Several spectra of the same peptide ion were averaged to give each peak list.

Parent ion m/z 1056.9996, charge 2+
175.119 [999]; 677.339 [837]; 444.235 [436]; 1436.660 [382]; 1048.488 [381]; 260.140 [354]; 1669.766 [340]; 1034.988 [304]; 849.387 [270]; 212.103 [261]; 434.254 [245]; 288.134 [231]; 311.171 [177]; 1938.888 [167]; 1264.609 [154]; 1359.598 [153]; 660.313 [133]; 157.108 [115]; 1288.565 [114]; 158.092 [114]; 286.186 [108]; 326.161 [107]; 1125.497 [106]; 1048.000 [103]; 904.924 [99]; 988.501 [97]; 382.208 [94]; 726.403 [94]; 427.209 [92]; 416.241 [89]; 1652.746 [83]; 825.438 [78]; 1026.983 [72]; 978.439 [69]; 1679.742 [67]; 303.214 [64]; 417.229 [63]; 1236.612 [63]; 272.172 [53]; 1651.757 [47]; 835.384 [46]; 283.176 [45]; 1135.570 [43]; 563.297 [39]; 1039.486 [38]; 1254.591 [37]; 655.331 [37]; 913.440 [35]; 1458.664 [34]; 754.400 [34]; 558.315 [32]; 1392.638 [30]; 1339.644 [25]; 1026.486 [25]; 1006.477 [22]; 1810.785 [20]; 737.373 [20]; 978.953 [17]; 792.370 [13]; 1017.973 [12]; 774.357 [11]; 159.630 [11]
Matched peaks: 157.108 -> y1-H2O; 158.092 -> y1-NH3; 175.119 -> y1; 212.103 -> int(PN); 260.140 -> a2; 286.186 -> y2-NH3; 288.134 -> b2; 303.214 -> y2; 311.171 -> int(PNV); 382.208 -> int(PNVA); 416.241 -> a3; 417.229 -> y3-NH3; 427.209 -> b3-NH3; 434.254 -> y3; 444.235 -> b3; 563.297 -> y4; 655.331 -> b5; 660.313 -> y5-NH3; 677.339 -> y5; 726.403 -> a6; 737.373 -> b6-NH3; 754.400 -> b6; 774.357 -> y6-H2O; 792.370 -> y6; 825.438 -> b7; 835.384 -> y14^2+; 849.387 -> y7; 904.924 -> y15-NH3^2+; 913.440 -> y15^2+; 978.439 -> y8; 988.501 -> b8; 1006.477 -> y16^2+; 1048.000 -> parent-H2O^2+; 1048.488 -> parent-NH3^2+; 1125.497 -> y9; 1135.570 -> b9; 1236.612 -> a10; 1264.609 -> b10; 1288.565 -> y10; 1359.598 -> y11; 1436.660 -> b12; 1458.664 -> y12; 1651.757 -> y14-H2O; 1652.746 -> y14-NH3; 1669.766 -> y14; 1679.742 -> b14; 1810.785 -> b15; 1938.888 -> b16
Proposed peptide: TWRPNVAYFEGDNEMKR
Match confidence: 99%
Alternative assignments: none in contention
Elemental formula: C93H137N27O28S
Intensity explained: 90%
Bond coverage: 15 of 16
Source protein: Aspartate 1-decarboxylase (panD, P0A790)
Residues: 100-116
Species: Escherichia coli
Order not fixed by the main ion series: P4-N5

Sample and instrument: Organism: Escherichia coli. Fragment ions were generated by HCD.